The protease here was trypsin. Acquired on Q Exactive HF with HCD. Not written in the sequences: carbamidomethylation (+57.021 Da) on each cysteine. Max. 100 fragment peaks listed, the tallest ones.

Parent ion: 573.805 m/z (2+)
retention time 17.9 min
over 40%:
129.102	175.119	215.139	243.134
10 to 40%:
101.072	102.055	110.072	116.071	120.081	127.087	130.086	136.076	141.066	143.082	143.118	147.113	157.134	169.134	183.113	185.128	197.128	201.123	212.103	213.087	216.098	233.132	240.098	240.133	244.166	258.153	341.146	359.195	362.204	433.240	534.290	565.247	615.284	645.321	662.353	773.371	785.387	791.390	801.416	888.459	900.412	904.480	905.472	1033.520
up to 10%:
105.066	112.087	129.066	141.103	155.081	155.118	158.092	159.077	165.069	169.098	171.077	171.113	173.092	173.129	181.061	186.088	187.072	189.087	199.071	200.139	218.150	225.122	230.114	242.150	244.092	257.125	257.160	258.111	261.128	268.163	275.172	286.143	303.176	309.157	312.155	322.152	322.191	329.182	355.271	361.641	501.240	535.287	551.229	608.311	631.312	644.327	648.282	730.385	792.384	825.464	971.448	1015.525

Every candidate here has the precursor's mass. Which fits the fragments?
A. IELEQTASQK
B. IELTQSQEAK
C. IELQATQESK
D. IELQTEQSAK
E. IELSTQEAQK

IELEQTASQK, labeled A. b and y ions with a match: 10 for A, 6 for B, 5 for C, 7 for D and 6 for E.

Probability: 0.99
Explained peaks: {"y1": 147.113, "y2": 275.172, "y3": 362.204, "y4": 433.240, "y5": 534.290, "y6": 662.353, "y7": 791.390, "y8": 904.480, "y9": 1033.520, "b2": 243.134, "y1-H2O": 129.102, "y1-NH3": 130.086, "y2-H2O": 257.160, "y6-NH3": 645.321, "y7-H2O": 773.371, "b2-H2O": 225.122, "a2": 215.139, "immonium Q": 101.072, "immonium E": 102.055}